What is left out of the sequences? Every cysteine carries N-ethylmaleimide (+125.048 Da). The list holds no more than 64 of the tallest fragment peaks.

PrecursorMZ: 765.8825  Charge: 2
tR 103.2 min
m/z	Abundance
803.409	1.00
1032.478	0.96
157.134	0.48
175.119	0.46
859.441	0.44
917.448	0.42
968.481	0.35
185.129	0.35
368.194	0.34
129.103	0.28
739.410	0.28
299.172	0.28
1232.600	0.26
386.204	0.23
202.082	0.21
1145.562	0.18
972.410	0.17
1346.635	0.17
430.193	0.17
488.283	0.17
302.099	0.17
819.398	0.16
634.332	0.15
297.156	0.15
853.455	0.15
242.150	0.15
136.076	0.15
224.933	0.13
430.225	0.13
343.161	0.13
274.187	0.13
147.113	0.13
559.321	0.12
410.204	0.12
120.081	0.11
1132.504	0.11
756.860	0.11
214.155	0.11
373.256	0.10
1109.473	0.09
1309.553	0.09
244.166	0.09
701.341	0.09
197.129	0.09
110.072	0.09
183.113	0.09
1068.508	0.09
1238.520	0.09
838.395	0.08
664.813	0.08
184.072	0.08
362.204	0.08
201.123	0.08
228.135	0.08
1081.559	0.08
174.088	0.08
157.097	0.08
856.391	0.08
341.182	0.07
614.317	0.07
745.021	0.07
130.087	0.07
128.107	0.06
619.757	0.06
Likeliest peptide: AINSLDNPM(ox)ADVVR, very high, 99%
Molecular formula: C63H107N19O23S
Mass error: -0.2 ppm
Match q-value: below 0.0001
Order taken from the database: A1-I2, P8-M9
Annotation: 157.13 is a2+, 174.09 is internal NS-CO, 175.12 is y1+, 183.11 is internal SL-H2O, 184.07 is internal NS-H2O, 185.13 is b2+, 201.12 is internal SL, 202.08 is internal NS, 228.14 is internal IN, 274.19 is y2+, 299.17 is b3+, 343.16 is internal LDN, 368.19 is b4-H2O+, 373.26 is y3+, 386.20 is b4+, 430.19 is internal NSLD, 488.28 is y4+, 559.32 is y5+, 614.32 is b6+, 664.81 is y12-H2O++, 739.41 is y7-CH4SO+, 803.41 is y7+, 853.46 is y8-CH4SO+, 917.45 is y8+, 968.48 is y9-CH4SO+, 1032.48 is y9+, 1081.56 is y10-CH4SO+, 1145.56 is y10+, 1232.60 is y11+, 1346.64 is y12+
Likely also present: IQLEEHDDEEAQPQATTWR, charge 3, m/z 766.02; its peaks: 242.15 is b2+, 634.33 is y5+, 859.44 is y7+, 1109.47 is b9+, 1238.52 is b10+, 1309.55 is b11+

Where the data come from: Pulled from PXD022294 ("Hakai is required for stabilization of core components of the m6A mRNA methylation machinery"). This one is from Drosophila melanogaster. Sample conditions: strain: S2R+; material: cells; genotype: control knockdown (lacZ dsRNA). Digestion of the proteins employed trypsin. Recorded with HCD fragmentation (instrument: Q Exactive Plus).